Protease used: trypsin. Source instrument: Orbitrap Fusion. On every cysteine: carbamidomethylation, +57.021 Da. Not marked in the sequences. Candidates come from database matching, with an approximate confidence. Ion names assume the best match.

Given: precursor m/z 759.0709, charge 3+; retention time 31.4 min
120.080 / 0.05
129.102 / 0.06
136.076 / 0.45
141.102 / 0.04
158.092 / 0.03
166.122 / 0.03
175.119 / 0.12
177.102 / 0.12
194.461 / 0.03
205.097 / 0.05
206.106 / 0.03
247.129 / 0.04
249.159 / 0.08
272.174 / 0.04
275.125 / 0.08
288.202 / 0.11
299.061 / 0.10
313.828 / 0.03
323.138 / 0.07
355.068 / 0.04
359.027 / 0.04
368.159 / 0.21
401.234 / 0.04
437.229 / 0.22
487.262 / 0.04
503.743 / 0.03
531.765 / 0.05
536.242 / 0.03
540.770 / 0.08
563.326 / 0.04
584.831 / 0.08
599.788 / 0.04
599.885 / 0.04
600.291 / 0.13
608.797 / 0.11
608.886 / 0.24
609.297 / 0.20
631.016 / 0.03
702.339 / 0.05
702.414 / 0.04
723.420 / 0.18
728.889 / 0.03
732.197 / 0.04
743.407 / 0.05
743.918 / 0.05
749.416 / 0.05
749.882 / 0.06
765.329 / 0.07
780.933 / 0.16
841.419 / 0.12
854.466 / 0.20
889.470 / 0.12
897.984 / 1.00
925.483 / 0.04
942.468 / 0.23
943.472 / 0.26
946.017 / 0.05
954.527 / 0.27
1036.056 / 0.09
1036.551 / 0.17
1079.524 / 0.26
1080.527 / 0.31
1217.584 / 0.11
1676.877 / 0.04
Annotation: 175.119: y1+ +R, 288.202: y2+ +L, 608.886: y10++, 723.420: y12++ +ND, 780.933: y13++ +D, 854.466: y14++ +F, 897.984: y15++ +S, 954.527: y16++ +I, 1036.056: y17++ +Y, 205.097: b2+ +GF, 368.159: b3+ +Y, 158.092: y1-NH3+, 889.470: y15-NH3++, 946.017: y16-NH3++, 177.102: a2+, 120.080: F immonium, 136.076: Y immonium, 1036.551: y17++ M+1
Possible peptides:
1. GFYISFDNDQPKRPKPPLR (prob. 99%)
Molecular formula: C105H159N29O28 | Calculated monoisotopic mass: 2274.1909 Da | Matched intensity: 49% | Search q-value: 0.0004 | Measured neutral mass: 2274.191 Da | Residues whose order the peaks leave open: G1-F2, N8-D9, Q10-P17